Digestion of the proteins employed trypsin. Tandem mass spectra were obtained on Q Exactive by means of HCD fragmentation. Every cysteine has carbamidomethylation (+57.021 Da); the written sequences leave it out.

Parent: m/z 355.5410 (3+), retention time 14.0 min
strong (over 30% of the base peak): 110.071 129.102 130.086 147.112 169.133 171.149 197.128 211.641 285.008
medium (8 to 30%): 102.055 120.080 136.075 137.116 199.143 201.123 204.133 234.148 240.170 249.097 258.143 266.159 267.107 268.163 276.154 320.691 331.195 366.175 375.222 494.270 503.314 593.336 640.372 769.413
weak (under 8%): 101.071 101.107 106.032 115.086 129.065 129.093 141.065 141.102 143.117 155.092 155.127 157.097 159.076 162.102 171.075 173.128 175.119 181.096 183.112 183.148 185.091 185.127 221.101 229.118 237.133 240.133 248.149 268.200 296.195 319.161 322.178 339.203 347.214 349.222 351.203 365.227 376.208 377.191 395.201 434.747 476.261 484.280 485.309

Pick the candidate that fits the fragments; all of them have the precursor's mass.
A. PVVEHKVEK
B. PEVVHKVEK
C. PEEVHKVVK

The answer is PVVEHKVEK, option A. The number of matched b and y ions is 11 for A, 7 for B and 3 for C.

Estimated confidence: confident, 99%
Fragment ions:
| m/z | ion |
|---|---|
| 110.071 | immonium H |
| 129.102 | y1-H2O |
| 169.133 | a2 |
| 197.128 | b2 |
| 130.086 | y1-NH3 |
| 147.112 | y1 |
| 494.270 | int VEHK |
| 258.143 | y2-H2O |
| 375.222 | y3 |
| 320.691 | y5 2+ |
| 640.372 | y5 |
| 503.314 | y4 |
| 276.154 | y2 |
| 366.175 | int VEH |
| 102.055 | immonium E |
| 769.413 | y6 |
| 101.107 | immonium K |
| 395.201 | int EHK |
| 434.747 | y7 2+ |
| 377.191 | int EHK-H2O |
| 365.227 | int HKV |
| 268.200 | a3 |
| 376.208 | y6-H2O 2+ |
| 296.195 | b3 |
| 485.309 | y4-H2O |
| 484.280 | y8 2+ |